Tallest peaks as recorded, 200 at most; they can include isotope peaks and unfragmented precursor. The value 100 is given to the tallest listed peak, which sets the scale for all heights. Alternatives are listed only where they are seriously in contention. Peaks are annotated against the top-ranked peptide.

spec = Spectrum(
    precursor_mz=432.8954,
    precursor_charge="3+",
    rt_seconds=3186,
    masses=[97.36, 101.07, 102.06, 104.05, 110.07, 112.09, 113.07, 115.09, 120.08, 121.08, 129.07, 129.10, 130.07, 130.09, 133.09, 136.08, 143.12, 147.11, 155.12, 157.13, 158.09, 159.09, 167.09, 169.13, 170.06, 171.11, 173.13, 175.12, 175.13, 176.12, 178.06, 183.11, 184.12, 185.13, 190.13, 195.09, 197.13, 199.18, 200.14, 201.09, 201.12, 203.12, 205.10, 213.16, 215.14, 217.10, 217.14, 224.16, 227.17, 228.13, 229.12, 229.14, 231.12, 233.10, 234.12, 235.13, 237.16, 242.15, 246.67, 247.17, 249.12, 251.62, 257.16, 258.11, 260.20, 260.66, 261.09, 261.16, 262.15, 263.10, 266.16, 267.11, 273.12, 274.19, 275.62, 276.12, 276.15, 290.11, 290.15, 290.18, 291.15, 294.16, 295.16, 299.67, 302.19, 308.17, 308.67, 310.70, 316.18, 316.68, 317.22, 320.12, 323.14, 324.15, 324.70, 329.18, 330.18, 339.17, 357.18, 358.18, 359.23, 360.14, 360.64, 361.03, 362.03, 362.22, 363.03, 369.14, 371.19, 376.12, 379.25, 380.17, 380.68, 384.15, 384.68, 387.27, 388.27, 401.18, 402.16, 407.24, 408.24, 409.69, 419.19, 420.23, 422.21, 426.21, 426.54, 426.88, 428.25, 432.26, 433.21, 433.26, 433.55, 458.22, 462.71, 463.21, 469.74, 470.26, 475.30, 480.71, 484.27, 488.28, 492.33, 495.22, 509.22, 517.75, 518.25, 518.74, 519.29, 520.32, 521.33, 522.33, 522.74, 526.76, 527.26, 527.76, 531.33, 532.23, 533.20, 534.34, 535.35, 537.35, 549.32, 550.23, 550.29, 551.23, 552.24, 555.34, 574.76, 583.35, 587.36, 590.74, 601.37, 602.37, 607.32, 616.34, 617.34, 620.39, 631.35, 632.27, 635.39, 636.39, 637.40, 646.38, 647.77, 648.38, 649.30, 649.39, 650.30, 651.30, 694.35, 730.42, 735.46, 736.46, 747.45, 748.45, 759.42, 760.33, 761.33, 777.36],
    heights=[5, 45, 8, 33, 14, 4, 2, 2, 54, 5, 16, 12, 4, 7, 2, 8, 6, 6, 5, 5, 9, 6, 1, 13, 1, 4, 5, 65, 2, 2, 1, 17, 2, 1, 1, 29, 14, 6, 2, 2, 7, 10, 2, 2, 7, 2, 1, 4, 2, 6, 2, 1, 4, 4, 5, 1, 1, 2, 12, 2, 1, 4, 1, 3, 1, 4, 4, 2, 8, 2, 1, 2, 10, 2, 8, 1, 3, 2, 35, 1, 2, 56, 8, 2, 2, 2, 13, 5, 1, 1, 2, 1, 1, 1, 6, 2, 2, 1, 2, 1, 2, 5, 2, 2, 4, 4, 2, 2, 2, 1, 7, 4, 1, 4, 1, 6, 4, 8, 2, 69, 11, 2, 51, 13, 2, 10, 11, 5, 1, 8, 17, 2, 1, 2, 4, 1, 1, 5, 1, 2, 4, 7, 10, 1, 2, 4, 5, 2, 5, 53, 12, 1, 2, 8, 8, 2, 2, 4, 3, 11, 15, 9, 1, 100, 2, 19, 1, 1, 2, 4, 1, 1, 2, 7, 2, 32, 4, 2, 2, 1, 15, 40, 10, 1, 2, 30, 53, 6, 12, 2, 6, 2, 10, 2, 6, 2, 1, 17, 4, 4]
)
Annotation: y(1) +R (175.12), y(2) +D (290.15), y(3) +E (419.19), y(4) +M (550.23), y(4)(2+) (275.62), y(5) +V (649.30), y(6) +Q (777.36), b(2) +GH (195.09), b(3) +V (294.16), b(4) +L (407.24), b(5) +L (520.32), b(5)(2+) (260.66), b(6) +Q (648.38), b(6)(2+) (324.70), b(7) +V (747.45), y(1)-NH3 (158.09), y(2)-NH3 (273.12), y(3)-H2O (401.18), y(3)-NH3 (402.16), y(4)-NH3 (533.20), y(4)-NH3(2+) (267.11), y(5)-NH3 (632.27), y(6)-NH3 (760.33), y(6)-H2O(2+) (380.17), b(3)-H2O (276.15), b(6)-NH3 (631.35), b(6)-NH3(2+) (316.18), b(7)-NH3 (730.42), a(2) (167.09), a(3) (266.16), a(4) (379.25), a(5) (492.33), a(6) (620.39), internal LL-CO (199.18), internal VM-CO (203.12), internal VL (213.16), internal LL (227.17), internal VM (231.12), internal ME-CO (233.10), internal LQ (242.15), internal ME (261.09), internal MED (376.12), Q immonium (101.07), E immonium (102.06), M immonium (104.05), H immonium (110.07), R-NH3 immonium (112.09), y(1) M+1 (176.12), y(4)(2+) M+1 (276.12), y(2) M+1 (291.15), b(3) M+1 (295.16), y(6)-H2O(2+) M+1 (380.68), b(4) M+1 (408.24), b(5) M+1 (521.33), b(5) M+2 (522.33), y(4) M+1 (551.23), y(4) M+2 (552.24), b(6) M+1 (649.39), y(5) M+1 (650.30), y(5) M+2 (651.30), b(7) M+1 (748.45), y(6)-NH3 M+1 (761.33)
Candidate: GHVLLQVMEDR
P(correct): 99%
PTMs: none | Mass error: -1.0 ppm | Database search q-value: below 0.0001 | Taxon: Paracoccus denitrificans | Order not fixed by the main ion series: G1-H2
Likely co-fragmented peptide: GAVTFLVR (2+), giving b(2) (129.07), b(3) (228.13), y(2) (274.19), b(4) (329.18), y(3) (387.27), y(4) (534.34), y(5) (635.39)

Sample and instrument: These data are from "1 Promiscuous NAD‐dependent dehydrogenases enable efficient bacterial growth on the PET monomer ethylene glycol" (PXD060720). The sample was obtained from Paracoccus denitrificans SD1. Conditions of this sample: material: cells. The digestion used trypsin. Fragmentation was carried out by HCD, with Orbitrap Exploris 480 as the instrument.